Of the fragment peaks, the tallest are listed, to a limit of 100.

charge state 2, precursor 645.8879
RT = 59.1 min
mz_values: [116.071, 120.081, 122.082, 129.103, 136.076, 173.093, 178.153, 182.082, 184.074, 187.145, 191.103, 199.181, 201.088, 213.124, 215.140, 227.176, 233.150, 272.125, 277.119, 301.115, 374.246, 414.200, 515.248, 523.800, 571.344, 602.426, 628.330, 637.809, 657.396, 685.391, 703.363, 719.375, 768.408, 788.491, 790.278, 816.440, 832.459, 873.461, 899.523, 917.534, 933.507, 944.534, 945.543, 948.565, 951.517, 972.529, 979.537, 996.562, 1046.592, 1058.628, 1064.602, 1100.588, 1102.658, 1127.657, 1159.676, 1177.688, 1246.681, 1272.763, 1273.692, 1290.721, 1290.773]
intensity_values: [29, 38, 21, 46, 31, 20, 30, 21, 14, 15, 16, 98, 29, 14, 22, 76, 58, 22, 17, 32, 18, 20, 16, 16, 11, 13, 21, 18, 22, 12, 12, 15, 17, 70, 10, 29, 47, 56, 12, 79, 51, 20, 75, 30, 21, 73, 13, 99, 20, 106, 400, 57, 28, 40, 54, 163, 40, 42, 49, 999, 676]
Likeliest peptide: LLFEGEKKITI, firm, 99%
Modified residues: none | Precursor error: +1.4 ppm | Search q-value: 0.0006 | Source protein: DNA-directed RNA polymerase II subunit RPB11-a (POLR2J, P52435) | Position in protein: 11-21 | Taxon: Homo sapiens | Neutral mass: 1289.761 Da
Peak assignments: 233.150 y2, 602.426 y5, 788.491 y7, 917.534 y8, 1064.602 y9, 1177.688 y10, 227.176 b2, 374.246 b3, 945.543 b8, 1058.628 b9, 1159.676 b10, 215.140 y2-H2O, 899.523 y8-H2O, 1046.592 y9-H2O, 523.800 y9-H2O^2, 199.181 a2, 1290.773 p, 120.081 immonium F

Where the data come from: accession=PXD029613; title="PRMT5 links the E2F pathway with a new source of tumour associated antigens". Material from Homo sapiens was analysed. Sample conditions: strain: HCT116; material: colon cancer cells. These are peptides measured without any protease digest. The data come from Orbitrap Fusion Lumos.